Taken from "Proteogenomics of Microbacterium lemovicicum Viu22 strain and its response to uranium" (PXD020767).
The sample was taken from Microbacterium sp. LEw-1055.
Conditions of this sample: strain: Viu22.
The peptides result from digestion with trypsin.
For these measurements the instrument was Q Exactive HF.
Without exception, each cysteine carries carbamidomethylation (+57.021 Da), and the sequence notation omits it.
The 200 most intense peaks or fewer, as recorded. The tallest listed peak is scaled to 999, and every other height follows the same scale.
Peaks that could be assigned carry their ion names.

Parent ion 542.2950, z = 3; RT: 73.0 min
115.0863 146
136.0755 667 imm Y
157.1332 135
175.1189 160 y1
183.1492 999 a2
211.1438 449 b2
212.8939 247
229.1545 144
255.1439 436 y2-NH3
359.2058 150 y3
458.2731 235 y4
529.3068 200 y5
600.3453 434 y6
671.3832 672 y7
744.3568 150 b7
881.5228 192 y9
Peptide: PIPSEGYPLAAAVSPR - confident
Modified residues: none | Calculated monoisotopic mass: 1623.8621 Da | Precursor error: +0.7 ppm | Explained intensity: 88% | Cleavages seen: 8 of 15 | Observed mass: 1623.863 Da | Residues whose order the peaks leave open: P1-I2, P3-Y7, P8-L9, S14-P15